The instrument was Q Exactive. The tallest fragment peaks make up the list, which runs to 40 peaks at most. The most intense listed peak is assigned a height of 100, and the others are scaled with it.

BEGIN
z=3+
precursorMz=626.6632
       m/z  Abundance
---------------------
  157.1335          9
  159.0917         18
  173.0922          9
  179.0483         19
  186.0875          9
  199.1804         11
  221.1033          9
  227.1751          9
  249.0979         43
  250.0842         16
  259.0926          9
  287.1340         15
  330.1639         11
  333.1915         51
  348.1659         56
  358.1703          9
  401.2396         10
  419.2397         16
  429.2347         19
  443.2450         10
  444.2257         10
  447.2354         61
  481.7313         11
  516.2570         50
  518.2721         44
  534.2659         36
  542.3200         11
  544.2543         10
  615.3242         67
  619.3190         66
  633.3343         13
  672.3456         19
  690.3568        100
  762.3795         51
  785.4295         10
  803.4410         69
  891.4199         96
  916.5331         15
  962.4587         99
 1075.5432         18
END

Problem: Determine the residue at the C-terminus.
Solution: Lysine (K)

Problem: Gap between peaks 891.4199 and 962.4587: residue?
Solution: The separation is 71.0388, consistent with alanine (A) at residue mass 71.0371.

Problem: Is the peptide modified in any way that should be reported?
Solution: Reportable modification: yes; ammonia loss on the N-terminus.

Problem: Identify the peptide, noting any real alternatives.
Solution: (-17.03)-QHVVSVEEALLATGQWK, very high

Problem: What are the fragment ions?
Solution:
159.0917 Imm-W
173.0922 internal AT
186.0875 internal GQ
199.1804 internal LL-CO
221.1033 a2
227.1751 internal LL
249.0979 b2
259.0926 internal EE
287.1340 internal TGQ
333.1915 y2
348.1659 b3
358.1703 internal ATGQ
419.2397 a4
443.2450 y3-H2O
444.2257 y3-NH3
447.2354 b4
481.7313 b9²⁺
516.2570 b5-H2O
518.2721 y4
534.2659 b5
615.3242 b6-H2O
619.3190 y5
633.3343 b6
672.3456 y6-H2O
690.3568 y6
762.3795 b7
785.4295 y7-H2O
803.4410 y7
891.4199 b8
916.5331 y8
962.4587 b9
1075.5432 b10

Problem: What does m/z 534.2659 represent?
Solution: The signal at m/z 534.2659 corresponds to b5, namely the first 5 residues (QHVVS), charge 1+.

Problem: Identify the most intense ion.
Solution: m/z 690.3568 is labelled y6, which refers to the last 6 residues (ATGQWK), charge 1+.

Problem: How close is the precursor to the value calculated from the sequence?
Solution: Error -0.3 ppm vs. calculated m/z 626.6634.

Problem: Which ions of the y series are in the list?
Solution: y2, y4, y5, y6, y7 and y8.